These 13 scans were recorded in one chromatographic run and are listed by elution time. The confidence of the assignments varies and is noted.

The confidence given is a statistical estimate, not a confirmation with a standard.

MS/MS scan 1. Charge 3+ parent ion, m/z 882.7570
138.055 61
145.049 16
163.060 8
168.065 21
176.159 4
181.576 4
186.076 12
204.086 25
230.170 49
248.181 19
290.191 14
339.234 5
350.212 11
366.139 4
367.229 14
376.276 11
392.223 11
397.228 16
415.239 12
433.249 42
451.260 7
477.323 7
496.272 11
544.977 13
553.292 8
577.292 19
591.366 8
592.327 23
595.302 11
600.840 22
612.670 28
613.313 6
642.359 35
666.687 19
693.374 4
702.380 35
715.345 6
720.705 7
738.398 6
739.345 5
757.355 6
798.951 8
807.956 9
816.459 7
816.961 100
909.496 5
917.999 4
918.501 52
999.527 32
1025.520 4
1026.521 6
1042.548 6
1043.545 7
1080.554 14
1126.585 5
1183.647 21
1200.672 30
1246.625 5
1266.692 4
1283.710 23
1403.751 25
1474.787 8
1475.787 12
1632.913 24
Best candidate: not identified

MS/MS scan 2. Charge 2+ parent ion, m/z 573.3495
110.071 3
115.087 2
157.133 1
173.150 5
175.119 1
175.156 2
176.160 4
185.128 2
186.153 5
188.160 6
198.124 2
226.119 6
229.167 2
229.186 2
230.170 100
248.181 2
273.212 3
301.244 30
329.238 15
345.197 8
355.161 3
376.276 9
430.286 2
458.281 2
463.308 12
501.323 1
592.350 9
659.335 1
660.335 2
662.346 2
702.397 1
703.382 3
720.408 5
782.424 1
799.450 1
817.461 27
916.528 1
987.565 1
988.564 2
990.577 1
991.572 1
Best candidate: unknown

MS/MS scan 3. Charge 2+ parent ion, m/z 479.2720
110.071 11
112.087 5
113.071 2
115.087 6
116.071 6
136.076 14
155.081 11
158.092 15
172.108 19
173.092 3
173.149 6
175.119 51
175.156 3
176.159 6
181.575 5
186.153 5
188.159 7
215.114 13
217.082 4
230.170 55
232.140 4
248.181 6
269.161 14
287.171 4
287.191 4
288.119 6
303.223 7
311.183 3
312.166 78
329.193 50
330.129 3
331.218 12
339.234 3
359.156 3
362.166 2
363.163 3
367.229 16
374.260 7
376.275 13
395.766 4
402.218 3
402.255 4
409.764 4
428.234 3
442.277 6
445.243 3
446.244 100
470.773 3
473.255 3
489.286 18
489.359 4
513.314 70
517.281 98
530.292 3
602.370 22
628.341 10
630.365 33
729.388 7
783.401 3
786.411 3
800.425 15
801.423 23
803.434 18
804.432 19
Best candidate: not identified
Some peaks fit a peptide that may have been co-isolated: (+229.16)-TDAIPGR, charge 2, m/z 479.78; its peaks: 175.12 -> y1, 232.14 -> y2, 329.19 -> y3, 442.28 -> y4, 446.24 -> b2, 513.31 -> y5, 517.28 -> b3, 628.34 -> y6, 630.37 -> b4

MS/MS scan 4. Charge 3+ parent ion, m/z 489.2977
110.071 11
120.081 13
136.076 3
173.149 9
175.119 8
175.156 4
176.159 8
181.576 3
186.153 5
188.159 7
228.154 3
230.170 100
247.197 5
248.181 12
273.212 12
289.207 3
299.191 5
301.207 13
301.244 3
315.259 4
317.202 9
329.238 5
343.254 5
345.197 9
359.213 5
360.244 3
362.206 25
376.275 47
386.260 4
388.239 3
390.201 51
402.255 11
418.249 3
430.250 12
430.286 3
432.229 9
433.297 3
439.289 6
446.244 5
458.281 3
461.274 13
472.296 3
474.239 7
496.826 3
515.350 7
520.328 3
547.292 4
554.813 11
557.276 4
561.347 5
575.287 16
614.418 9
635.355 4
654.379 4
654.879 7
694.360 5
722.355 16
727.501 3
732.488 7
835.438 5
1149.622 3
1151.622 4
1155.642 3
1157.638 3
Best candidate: (+229.16)-DETFIVRK(+229.16)
Confidence in the match: 0.95
Competing matches: none in contention
Calculated mass: 1464.8706 Da; Mass error: +0.5 ppm; Matched intensity: 51%
Annotation: 120.08 -> immonium F, 230.17 -> cleaved tag, 317.20 -> a1, 345.20 -> b1, 362.21 -> internal-TFI, 376.28 -> y1, 446.24 -> a2, 461.27 -> internal-TFIV, 474.24 -> b2, 496.83 -> y6++, 515.35 -> y2-NH3, 547.29 -> a3, 557.28 -> b3-H2O, 561.35 -> y7++, 575.29 -> b3, 614.42 -> y3-NH3, 694.36 -> a4, 722.36 -> b4, 727.50 -> y4-NH3, 835.44 -> b5

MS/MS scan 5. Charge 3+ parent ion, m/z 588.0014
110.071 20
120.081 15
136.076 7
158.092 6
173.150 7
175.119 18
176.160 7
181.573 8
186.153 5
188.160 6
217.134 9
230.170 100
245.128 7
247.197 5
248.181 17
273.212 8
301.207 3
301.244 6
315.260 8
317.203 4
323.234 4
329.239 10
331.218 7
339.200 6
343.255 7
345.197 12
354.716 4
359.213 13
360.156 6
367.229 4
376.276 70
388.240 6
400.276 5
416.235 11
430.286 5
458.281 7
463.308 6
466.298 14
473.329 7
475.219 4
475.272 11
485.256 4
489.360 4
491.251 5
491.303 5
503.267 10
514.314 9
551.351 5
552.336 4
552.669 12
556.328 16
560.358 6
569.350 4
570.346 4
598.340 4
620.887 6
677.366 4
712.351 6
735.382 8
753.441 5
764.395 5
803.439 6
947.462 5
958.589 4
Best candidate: (+229.16)-DIK(+229.16)PDSLC(+57.02)LSR
Confidence in the match: 0.65
Competing matches: none in contention
Annotation: 158.09 -> y1-NH3, 175.12 -> y1, 230.17 -> cleaved tag, 317.20 -> a1, 345.20 -> b1, 430.29 -> a2, 458.28 -> b2, 514.31 -> b5++, 735.38 -> y6, 947.46 -> y8

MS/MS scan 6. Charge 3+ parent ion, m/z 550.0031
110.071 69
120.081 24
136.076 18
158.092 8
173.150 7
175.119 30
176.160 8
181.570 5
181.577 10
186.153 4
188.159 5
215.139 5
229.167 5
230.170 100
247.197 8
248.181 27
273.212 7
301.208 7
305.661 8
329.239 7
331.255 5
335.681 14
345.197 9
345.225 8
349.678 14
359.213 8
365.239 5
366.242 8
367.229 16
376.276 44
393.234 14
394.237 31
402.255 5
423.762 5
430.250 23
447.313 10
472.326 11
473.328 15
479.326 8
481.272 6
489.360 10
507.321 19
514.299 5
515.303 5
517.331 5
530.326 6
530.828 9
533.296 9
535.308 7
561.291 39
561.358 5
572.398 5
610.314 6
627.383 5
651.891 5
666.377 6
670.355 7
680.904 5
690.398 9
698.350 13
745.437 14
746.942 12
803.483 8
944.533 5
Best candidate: no peptide assigned

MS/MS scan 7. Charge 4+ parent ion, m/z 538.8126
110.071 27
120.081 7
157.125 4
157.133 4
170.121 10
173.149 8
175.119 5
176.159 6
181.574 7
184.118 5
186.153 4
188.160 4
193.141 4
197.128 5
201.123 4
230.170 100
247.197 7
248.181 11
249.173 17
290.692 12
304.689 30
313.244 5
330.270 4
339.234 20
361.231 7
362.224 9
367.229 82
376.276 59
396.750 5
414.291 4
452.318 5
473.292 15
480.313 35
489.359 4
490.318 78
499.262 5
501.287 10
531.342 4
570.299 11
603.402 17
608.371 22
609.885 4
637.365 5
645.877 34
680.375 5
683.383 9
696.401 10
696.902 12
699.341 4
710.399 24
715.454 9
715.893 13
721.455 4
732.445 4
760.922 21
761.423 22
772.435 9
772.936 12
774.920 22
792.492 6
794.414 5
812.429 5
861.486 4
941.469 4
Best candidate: no confident match

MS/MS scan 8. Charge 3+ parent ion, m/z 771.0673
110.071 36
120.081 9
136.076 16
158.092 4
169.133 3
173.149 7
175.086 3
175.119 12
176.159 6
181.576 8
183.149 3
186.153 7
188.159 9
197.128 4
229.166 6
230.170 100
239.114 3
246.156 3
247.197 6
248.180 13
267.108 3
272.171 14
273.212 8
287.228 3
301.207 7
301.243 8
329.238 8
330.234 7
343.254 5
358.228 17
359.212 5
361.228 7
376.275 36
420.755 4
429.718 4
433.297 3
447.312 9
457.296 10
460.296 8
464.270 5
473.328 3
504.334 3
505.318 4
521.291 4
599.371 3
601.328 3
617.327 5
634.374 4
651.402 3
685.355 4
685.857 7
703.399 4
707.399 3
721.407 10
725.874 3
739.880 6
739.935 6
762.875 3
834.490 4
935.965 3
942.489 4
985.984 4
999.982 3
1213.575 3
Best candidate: unidentified

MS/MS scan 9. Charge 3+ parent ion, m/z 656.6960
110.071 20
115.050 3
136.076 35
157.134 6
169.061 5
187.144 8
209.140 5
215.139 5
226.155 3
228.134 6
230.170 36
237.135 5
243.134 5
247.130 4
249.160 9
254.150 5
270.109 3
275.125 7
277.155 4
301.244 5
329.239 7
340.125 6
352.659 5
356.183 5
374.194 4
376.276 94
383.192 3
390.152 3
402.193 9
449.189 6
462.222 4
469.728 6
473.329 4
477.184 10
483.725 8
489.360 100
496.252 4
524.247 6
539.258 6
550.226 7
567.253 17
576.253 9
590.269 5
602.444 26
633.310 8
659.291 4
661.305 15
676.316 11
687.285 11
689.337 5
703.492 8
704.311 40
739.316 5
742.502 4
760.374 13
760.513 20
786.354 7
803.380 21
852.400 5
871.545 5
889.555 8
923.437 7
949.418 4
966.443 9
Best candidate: unidentified

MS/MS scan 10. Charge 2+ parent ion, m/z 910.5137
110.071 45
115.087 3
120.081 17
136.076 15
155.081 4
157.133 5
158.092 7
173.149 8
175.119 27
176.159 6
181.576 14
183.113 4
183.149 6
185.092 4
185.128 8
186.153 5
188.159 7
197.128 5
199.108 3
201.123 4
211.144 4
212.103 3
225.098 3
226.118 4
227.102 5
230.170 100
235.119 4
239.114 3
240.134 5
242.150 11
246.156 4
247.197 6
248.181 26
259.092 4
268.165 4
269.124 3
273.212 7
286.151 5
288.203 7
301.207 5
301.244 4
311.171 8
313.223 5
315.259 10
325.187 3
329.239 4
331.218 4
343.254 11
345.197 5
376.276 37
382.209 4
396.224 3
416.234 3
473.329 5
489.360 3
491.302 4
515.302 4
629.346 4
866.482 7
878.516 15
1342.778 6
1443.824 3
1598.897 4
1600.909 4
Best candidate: not identified

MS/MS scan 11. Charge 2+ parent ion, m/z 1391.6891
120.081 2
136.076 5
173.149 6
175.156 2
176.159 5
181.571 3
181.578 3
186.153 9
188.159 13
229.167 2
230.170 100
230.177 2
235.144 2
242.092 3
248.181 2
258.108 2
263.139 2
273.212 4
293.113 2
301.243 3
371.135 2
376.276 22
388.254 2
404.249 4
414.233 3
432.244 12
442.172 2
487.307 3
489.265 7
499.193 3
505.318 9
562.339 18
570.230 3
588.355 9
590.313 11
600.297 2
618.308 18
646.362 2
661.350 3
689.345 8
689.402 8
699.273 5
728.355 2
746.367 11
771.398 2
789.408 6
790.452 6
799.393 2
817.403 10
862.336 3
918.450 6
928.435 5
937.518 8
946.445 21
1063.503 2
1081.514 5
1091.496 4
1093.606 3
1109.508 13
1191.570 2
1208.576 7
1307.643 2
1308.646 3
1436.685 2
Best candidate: no reliable match

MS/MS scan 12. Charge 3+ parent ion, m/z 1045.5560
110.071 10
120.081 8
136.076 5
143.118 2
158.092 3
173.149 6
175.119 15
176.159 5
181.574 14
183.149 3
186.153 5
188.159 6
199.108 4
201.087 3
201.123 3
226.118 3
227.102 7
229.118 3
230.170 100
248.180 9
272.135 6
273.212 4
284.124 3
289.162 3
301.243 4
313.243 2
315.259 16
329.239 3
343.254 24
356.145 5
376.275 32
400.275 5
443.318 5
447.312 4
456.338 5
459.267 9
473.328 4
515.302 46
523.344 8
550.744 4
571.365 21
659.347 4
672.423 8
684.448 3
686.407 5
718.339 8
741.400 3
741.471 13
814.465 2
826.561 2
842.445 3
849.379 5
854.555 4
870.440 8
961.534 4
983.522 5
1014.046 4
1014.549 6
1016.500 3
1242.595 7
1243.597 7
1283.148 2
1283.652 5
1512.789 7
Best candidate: none found

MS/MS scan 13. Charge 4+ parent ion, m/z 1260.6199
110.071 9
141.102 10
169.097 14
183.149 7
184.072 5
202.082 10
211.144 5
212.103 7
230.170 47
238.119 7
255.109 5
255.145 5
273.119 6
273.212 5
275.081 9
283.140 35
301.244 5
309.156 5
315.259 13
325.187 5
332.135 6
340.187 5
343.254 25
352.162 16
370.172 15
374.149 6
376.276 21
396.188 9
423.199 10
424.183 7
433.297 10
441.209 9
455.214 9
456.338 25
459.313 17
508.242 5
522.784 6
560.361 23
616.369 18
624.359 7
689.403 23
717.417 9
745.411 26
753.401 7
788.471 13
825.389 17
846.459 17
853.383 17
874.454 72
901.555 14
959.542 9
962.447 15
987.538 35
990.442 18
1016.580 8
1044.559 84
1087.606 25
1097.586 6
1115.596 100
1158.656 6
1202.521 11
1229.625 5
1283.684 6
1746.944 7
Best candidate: no peptide assigned

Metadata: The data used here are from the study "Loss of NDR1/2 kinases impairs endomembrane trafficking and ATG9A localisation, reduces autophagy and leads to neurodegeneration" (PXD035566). The sample comes from Mus musculus. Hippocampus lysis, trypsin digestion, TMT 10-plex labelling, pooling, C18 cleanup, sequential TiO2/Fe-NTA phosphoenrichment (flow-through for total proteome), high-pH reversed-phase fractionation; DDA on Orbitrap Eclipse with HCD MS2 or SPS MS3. Conditions of this sample: strain: C57BL/6J background; material: hippocampus; time: postnatal day 20; extract: total proteome (phospho-enrichment flow-through), high-pH reversed-phase fraction; tmt mix: 5 control and 5 Ndr1/2 double knockout hippocampi; fraction: high-pH fraction 4. The proteins underwent trypsin digestion. Fragmentation: HCD; instrument: Orbitrap Eclipse.